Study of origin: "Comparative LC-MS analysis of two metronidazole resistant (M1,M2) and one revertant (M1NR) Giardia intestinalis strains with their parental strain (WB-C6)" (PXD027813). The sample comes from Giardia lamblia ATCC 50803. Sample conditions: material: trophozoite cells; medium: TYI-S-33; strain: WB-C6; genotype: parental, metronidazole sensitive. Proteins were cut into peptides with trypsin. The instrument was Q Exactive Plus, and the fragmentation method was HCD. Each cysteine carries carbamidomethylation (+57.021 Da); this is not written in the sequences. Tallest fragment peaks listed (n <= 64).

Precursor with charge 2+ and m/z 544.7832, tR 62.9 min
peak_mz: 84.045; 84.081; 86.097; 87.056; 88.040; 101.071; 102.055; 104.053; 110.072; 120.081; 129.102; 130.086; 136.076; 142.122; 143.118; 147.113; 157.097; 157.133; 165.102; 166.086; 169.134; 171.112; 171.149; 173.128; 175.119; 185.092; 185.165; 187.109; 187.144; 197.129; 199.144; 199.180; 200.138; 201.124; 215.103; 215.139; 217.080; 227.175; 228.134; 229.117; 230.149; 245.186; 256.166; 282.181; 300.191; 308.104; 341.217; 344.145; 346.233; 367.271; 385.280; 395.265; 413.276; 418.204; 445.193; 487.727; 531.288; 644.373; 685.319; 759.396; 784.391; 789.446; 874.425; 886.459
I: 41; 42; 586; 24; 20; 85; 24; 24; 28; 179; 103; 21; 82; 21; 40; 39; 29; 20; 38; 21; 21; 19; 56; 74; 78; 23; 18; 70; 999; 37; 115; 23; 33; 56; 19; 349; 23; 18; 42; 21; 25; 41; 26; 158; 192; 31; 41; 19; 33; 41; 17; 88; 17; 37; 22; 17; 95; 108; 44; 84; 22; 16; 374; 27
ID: TIDDILNER
Posterior probability: 99%
Other possibilities: none close
Modifications: none; Precursor error: +0.8 ppm; Explained intensity: 61%; Bond coverage: 6 of 8; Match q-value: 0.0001; Protein's organism: Giardia intestinalis; Measured neutral mass: 1087.552 Da; Stretches of unproven order: T1-I2, N7-E8
Assigned peaks:
mz,ion
84.045,imm. E-H2O
86.097,imm. L/I
87.056,imm. N
88.040,imm. D
102.055,imm. E
175.119,y1
187.144,a2
197.129,b2-H2O
199.180,internal IL-CO
200.138,internal LN-CO
201.124,internal ID-CO
215.139,b2
227.175,internal IL
228.134,internal LN
229.117,internal ID
341.217,internal ILN
344.145,internal IDD
418.204,y3
445.193,b4
531.288,y4
644.373,y5
759.396,y6
874.425,y7